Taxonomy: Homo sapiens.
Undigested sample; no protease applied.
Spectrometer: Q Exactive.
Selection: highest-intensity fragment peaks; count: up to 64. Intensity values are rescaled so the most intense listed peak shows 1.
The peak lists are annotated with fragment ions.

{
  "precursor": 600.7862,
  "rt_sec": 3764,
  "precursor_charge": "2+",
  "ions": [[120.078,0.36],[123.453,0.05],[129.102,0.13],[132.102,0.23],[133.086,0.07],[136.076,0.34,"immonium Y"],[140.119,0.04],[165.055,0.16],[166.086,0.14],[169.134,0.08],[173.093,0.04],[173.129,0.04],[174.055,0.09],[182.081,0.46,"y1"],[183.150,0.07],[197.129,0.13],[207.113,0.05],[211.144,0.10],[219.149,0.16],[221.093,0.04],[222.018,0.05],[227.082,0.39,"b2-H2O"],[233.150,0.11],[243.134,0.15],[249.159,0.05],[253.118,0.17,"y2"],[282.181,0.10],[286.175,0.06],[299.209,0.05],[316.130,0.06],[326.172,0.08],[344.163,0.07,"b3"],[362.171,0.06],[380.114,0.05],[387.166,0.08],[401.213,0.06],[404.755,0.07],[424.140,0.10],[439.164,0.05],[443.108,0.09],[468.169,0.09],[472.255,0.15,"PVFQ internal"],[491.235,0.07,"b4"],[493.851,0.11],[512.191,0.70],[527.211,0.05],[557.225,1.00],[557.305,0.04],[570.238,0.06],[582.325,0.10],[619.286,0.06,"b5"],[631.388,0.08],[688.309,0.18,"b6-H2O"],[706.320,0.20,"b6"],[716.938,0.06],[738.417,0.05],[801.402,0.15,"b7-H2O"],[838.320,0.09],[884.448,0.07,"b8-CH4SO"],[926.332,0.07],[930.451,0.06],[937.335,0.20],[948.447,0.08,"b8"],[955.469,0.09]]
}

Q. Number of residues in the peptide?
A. The peptide has 10 residues.

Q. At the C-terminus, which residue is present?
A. It is tyrosine (Y).

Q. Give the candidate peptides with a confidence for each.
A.
1. M[Oxidation]PVFQSLEAY - high, 99%

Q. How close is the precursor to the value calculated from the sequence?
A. The error is +3.8 ppm, given a calculated m/z of 600.7839.